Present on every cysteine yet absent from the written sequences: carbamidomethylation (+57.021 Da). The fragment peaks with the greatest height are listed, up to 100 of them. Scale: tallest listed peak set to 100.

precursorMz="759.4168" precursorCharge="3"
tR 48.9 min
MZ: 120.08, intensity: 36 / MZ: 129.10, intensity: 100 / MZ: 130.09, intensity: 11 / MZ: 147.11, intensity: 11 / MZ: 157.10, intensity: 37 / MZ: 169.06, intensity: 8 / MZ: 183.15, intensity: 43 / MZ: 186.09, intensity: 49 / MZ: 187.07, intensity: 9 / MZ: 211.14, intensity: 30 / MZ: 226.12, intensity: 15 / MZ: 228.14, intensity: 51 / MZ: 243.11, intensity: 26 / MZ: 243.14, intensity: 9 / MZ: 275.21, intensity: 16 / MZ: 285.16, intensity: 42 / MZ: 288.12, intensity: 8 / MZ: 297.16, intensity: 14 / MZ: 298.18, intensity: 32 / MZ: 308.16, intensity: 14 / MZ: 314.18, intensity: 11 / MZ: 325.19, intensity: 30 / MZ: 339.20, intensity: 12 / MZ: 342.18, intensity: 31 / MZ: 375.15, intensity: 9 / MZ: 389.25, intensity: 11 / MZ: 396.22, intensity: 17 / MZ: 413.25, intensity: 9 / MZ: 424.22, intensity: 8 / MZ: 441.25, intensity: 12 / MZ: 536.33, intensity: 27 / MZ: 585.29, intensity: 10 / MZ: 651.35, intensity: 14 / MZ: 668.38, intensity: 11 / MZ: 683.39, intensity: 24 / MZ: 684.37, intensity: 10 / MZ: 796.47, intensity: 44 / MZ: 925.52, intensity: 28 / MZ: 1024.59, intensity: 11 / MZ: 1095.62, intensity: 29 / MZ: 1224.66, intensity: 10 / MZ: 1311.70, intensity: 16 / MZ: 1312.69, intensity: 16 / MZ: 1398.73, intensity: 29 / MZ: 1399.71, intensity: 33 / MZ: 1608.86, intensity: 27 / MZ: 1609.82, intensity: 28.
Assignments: none
Best match: no confident match
Neutral mass: 2275.229 Da

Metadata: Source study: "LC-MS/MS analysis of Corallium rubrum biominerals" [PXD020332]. The sample is from Corallium rubrum. Sample details: material: sclerites; extract: insoluble organic matrix (acetic acid insoluble); setting: aquarium-cultured colonies, 18 °C seawater. Protein digestion was performed with trypsin. The instrument in this experiment was Q Exactive HF.